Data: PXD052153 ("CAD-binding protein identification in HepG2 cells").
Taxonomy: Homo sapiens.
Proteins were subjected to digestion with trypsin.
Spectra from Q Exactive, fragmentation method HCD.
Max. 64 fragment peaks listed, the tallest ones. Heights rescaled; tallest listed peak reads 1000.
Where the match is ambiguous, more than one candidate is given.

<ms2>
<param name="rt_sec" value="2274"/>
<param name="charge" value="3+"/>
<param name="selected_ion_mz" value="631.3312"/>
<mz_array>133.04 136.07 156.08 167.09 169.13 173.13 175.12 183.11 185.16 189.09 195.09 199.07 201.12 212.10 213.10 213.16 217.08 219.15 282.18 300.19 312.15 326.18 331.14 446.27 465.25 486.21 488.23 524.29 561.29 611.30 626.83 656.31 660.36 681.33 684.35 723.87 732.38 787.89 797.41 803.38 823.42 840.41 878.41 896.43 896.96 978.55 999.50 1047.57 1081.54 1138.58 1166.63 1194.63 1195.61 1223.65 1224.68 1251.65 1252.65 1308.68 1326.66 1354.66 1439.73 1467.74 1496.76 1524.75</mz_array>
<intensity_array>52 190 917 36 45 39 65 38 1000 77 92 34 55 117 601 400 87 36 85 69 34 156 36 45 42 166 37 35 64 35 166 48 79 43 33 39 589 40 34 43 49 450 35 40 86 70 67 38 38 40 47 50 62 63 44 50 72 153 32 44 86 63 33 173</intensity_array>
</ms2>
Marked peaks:
133.04 → Imm-C(cam)
156.08 → y1+
173.13 → internal LS-CO
183.11 → internal LS-H2O
185.16 → a2+
189.09 → internal SE-CO
195.09 → y2-H2O+
199.07 → internal SE-H2O
201.12 → internal LS
212.10 → internal PN
213.10 → y2+
213.16 → b2+
217.08 → internal SE
282.18 → b3-H2O+
300.19 → b3+
326.18 → y3+
331.14 → internal GIC(+57.02)
465.25 → internal PNPR
486.21 → y4+
626.83 → y11++
656.31 → y6+
723.87 → y13-NH3++
732.38 → y13++
787.89 → y14-H2O++
803.38 → y7+
840.41 → y15++
896.96 → y16++
999.50 → y9+
1138.58 → y10-NH3+
1252.65 → y11+
Peptide: VLSEPNPRPVFGIC(+57.02)LGH
Match confidence: 99%
Alternatives: none
PTMs: carbamidomethylation on C14; Elemental formula: C85H134N24O23S; Monoisotopic mass: 1890.9774 Da; Matched intensity: 74%; Backbone bonds with an ion: 12 of 16; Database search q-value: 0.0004; Protein: Multifunctional protein CAD (CAD, P27708); Residues: 239-255; Observed mass: 1890.972 Da; Peptide ends: one end was not made by the enzyme